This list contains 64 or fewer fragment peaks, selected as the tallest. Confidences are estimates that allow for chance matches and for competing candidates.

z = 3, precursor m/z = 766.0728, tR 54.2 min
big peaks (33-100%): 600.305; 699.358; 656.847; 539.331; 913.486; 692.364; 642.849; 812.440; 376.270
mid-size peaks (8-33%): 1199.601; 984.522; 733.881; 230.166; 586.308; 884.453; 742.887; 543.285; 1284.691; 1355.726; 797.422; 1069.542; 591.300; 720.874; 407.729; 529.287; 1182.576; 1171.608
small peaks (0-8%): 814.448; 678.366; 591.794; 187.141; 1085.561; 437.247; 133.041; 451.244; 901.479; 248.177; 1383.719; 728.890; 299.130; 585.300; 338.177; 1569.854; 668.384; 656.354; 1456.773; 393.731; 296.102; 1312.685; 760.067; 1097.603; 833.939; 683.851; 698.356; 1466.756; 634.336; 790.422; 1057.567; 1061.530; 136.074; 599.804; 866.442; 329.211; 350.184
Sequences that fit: {"(tmt)-AVREESPSNLATLC(cam)YK(tmt)": "99%"}
PTMs: a TMT 6/10/11-plex tag on the N-terminus, carbamidomethylation on C14 and a TMT 6/10/11-plex tag on K16; Formula: C94[13C]8H168N24[15N]2O31S; Calculated monoisotopic mass: 2295.2299 Da; Intensity explained: 80%; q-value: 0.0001; From protein: Protein HID1 (Hid1, Q8R1F6); Location: 57-72; Organism: Mus musculus
Ion assignments: y1 (376.270) | y2 (539.331) | y3 (699.358) | y3++ (350.184) | y4 (812.440) | y5 (913.486) | y6 (984.522) | y7 (1097.603) | b5 (814.448) | b5++ (407.729) | b6 (901.479) | b6++ (451.244) | b8 (1085.561) | b8++ (543.285) | b9 (1199.601) | b9++ (600.305) | b10 (1312.685) | b10++ (656.847) | b11 (1383.719) | b11++ (692.364) | b12++ (742.887) | b4-NH3 (668.384) | b5-NH3 (797.422) | b6-NH3 (884.453) | b9-NH3 (1182.576) | b9-H2O++ (591.300) | b9-NH3++ (591.794) | b11-NH3++ (683.851) | b12-H2O (1466.756) | b12-H2O++ (733.881) | b13-H2O++ (790.422) | a8 (1057.567) | a9 (1171.608) | a10 (1284.691) | a11 (1355.726) | parent-H2O+++ (760.067) | int. PSN (299.130) | Imm-C(cam) (133.041) | Imm-Y (136.074) | tag ion (230.166)

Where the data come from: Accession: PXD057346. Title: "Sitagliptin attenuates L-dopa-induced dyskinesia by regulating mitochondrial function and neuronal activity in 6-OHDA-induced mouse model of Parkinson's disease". Organism: Mus musculus. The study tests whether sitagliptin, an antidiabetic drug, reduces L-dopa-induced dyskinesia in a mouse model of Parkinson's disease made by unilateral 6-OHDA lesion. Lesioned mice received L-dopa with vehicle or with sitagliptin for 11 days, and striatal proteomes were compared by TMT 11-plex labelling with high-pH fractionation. The digestion used trypsin. Measured on Orbitrap Exploris 240 (HCD).